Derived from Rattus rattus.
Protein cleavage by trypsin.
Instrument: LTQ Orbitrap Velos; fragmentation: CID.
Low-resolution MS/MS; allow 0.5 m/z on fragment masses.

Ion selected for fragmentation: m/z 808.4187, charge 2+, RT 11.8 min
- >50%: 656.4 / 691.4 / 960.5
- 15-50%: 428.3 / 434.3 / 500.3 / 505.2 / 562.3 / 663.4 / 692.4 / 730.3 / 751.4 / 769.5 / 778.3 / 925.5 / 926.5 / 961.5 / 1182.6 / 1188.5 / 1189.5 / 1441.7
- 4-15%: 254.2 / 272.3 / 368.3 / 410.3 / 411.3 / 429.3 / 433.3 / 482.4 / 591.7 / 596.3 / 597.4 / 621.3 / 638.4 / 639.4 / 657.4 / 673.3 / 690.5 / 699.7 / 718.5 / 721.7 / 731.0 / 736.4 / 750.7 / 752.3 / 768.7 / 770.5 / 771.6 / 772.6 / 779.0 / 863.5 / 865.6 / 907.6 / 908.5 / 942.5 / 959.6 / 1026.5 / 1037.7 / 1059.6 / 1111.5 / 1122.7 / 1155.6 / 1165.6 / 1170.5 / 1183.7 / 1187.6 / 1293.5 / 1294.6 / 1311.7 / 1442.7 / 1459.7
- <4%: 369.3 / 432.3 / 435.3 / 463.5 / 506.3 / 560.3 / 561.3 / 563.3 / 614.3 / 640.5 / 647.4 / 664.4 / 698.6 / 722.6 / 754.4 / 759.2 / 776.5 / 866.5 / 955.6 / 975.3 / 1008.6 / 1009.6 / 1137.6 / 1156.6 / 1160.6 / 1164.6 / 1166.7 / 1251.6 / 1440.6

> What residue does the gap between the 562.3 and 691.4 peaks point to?
The spacing of 129.1 matches glutamate (E), whose residue mass is 129.0.

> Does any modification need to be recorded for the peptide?
Yes, it is modified: an iTRAQ 8-plex tag on the N-terminus.

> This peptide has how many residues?
It has 12 residues.

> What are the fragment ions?
mz,ion
428.3,y3 +PRR
656.4,y5 +VE
925.5,y8 +PGD
1111.5,y10 +GE
1182.6,y11 +A
434.3,b1 +[iTRAQ8plex]-E
505.2,b2 +A
562.3,b3 +G
691.4,b4 +E
960.5,b7 +PGD
1059.6,b8 +V
1188.5,b9 +E
1441.7,b11 +PR
410.3,y3-H2O
411.3,y3-NH3
638.4,y5-H2O
639.4,y5-NH3
754.4,y6-NH3
907.6,y8-H2O
1164.6,y11-H2O
1165.6,y11-NH3
673.3,b4-H2O
942.5,b7-H2O
1170.5,b9-H2O
663.4,a4
1160.6,a9
429.3,y3 13C
435.3,b1 13C
506.3,b2 13C
563.3,b3 13C
640.5,y5-NH3 13C
657.4,y5 13C
692.4,b4 13C
926.5,y8 13C
961.5,b7 13C
1166.7,y11-NH3 13C
1183.7,y11 13C
1189.5,b9 13C
1442.7,b11 13C

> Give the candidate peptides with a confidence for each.
[iTRAQ8plex]-EAGEPGDVEPRR
ID confidence: 99%

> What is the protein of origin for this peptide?
Ras GTPase-activating protein-binding protein 1 (G3bp1, D3ZYS7, Rattus norvegicus), residues 319 to 330; number of other genes with the same peptide: 1.

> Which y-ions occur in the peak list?
y3, y5, y8, y10 and y11.

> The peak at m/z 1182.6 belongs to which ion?
The ion observed at m/z 1182.6 is y11. It represents the last 11 residues (AGEPGDVEPRR), charge 1+.

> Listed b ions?
b1, b2, b3, b4, b7, b8, b9 and b11.